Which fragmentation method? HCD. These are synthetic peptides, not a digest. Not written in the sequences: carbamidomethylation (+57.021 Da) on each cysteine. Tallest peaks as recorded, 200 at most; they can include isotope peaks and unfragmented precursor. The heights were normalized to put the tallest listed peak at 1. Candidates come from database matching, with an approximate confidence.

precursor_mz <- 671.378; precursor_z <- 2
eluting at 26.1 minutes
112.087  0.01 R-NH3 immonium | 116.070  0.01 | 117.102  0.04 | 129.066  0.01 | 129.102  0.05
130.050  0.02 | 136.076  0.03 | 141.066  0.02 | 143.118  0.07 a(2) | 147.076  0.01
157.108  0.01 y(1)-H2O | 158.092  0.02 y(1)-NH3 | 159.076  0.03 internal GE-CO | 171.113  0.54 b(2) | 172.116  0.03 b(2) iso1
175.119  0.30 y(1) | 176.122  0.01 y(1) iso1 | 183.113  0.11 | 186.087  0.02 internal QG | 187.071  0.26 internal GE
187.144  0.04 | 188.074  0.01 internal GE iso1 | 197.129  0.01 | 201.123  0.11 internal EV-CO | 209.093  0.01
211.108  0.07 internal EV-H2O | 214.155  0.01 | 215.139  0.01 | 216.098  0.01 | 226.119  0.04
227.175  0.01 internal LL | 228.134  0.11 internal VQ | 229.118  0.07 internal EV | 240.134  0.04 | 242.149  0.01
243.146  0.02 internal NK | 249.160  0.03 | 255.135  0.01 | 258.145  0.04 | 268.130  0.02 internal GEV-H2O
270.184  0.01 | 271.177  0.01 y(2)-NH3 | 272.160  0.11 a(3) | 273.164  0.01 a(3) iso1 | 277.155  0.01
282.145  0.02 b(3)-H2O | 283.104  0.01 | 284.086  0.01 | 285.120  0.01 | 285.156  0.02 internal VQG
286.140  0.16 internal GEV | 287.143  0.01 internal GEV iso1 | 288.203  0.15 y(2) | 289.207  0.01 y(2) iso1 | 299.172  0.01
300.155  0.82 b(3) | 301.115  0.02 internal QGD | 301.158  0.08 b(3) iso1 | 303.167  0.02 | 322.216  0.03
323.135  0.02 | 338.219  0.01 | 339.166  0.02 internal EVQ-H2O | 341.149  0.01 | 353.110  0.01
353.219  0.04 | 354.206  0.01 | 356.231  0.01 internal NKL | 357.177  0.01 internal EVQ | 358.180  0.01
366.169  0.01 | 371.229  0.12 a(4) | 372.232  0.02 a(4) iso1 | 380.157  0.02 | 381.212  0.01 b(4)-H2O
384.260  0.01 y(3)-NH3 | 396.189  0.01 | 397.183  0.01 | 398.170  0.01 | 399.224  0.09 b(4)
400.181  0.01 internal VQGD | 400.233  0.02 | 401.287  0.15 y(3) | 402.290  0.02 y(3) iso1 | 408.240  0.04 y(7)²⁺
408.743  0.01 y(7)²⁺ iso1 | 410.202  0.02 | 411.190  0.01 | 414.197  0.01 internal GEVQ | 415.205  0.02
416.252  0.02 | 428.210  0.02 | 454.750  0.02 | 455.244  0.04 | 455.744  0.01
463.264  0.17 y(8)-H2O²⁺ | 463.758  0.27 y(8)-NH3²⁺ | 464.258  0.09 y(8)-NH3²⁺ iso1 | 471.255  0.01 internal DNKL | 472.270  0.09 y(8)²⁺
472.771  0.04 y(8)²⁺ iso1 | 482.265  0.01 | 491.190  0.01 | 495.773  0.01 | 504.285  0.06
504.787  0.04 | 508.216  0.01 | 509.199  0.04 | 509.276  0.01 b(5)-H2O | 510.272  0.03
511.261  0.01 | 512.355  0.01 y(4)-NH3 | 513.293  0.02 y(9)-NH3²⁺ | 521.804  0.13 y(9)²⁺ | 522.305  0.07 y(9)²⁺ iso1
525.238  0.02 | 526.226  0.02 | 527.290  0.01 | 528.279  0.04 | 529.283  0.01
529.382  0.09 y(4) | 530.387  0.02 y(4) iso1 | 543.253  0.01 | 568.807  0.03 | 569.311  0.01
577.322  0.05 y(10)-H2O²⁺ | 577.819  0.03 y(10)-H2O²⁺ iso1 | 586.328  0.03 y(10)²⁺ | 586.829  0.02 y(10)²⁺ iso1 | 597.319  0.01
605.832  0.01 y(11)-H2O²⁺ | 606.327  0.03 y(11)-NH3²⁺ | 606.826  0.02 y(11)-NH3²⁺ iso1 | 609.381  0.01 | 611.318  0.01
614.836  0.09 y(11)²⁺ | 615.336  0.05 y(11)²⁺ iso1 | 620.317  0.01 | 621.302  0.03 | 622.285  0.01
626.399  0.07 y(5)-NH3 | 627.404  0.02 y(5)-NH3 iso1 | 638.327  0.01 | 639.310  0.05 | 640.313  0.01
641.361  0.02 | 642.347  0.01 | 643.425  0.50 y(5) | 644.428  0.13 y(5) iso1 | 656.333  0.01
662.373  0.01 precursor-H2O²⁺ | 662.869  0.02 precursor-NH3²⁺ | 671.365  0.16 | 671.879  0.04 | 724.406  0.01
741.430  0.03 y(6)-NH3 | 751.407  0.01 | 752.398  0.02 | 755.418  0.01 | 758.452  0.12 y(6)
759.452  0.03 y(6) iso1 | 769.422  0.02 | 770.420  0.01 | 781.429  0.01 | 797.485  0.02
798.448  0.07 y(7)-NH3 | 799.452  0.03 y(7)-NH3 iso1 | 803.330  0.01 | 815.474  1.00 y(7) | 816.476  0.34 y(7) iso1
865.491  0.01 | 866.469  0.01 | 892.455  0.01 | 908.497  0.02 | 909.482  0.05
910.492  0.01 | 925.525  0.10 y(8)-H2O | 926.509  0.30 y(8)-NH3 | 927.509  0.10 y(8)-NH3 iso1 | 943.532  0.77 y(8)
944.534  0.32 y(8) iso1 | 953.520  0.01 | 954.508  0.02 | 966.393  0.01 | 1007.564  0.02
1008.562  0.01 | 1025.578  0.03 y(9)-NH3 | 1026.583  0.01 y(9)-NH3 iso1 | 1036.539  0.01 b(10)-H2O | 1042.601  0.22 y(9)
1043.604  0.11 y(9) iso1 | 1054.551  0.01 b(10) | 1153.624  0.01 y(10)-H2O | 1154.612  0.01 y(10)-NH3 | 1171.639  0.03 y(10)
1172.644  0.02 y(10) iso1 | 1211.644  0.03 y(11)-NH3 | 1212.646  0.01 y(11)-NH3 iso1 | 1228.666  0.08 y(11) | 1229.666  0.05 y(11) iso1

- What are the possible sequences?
  LGEVQGDNKLLR, probability 99%

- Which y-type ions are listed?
  y1, y2, y3, y4, y5, y6, y7, y8, y9, y10 and y11.

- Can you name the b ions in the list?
  b2, b3, b4 and b10.